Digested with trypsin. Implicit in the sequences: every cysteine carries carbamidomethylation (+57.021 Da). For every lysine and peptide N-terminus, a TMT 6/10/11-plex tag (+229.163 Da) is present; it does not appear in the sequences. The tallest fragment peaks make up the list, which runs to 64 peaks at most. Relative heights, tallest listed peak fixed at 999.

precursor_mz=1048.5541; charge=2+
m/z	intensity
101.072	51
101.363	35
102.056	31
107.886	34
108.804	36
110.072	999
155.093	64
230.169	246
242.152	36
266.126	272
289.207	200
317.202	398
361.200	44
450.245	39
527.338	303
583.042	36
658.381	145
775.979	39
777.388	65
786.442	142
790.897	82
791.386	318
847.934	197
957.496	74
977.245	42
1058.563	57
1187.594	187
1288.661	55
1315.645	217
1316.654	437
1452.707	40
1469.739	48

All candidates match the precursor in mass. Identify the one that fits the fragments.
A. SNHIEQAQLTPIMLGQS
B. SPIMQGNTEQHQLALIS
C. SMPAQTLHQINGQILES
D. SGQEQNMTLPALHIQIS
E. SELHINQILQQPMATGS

SPIMQGNTEQHQLALIS, choice B.

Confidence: very strong
Ion assignments:
101.072	imm. Q
102.056	imm. E
110.072	imm. H
230.169	intact tag
242.152	internal-QL
266.126	internal-QH
289.207	a1
317.202	b1
450.245	internal-HQLA
527.338	b3
658.381	b4
786.442	b5
790.897	b12 2+
957.496	b7
1058.563	b8
1187.594	b9
1315.645	b10
1452.707	b11